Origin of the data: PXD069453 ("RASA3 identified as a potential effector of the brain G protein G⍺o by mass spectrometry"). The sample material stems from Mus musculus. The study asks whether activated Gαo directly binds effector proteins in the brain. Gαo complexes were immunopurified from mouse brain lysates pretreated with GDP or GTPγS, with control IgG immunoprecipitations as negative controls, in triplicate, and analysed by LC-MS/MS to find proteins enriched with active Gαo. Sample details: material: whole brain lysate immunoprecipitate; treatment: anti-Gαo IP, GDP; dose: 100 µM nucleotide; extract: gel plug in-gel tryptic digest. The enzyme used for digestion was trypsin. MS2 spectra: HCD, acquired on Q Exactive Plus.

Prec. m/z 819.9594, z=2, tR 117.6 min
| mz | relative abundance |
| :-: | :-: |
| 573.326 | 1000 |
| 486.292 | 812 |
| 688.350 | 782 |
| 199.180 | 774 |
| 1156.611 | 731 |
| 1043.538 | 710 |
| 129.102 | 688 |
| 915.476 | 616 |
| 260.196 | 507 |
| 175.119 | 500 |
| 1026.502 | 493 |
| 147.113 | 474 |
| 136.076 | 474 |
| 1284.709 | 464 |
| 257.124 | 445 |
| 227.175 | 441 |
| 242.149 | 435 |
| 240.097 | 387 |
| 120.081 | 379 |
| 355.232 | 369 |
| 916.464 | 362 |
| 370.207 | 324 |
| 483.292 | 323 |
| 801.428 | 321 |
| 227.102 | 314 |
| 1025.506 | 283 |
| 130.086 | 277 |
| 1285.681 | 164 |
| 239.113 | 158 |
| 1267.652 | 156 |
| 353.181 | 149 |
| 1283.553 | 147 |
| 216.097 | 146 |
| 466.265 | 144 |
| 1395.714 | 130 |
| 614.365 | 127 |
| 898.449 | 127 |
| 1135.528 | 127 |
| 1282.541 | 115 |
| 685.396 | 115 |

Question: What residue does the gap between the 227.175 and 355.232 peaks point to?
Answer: The observed gap, 128.057, agrees with the residue mass of glutamine (Q), 128.059.

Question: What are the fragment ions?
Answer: 147.11 y1+ +K, 260.20 y2+ +L, 486.29 y4+ +PE, 573.33 y5+ +S, 688.35 y6+ +D, 801.43 y7+ +L, 915.48 y8+ +N, 1043.54 y9+ +Q, 1156.61 y10+ +L, 227.18 b2+ +LL, 355.23 b3+ +Q, 483.29 b4+ +Q, 129.10 y1-H2O+, 130.09 y1-NH3+, 898.45 y8-NH3+, 1026.50 y9-NH3+, 1267.65 y11-NH3+, 1395.71 y12-NH3+, 466.27 b4-NH3+, 199.18 a2+, 227.10 internal PE, 242.15 internal LQ, 257.12 internal QQ, 370.21 internal LQQ

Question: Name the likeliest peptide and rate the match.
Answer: {"LLQQLQNLDSPELK": "confident, 99%"}

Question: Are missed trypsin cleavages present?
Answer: No, none.

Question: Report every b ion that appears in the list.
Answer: b2, b3 and b4.

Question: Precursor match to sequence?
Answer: We calculate m/z 819.9567, so the error is +3.3 ppm.

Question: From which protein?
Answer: Tuberin (Tsc2, Q61037), residues 368 to 381.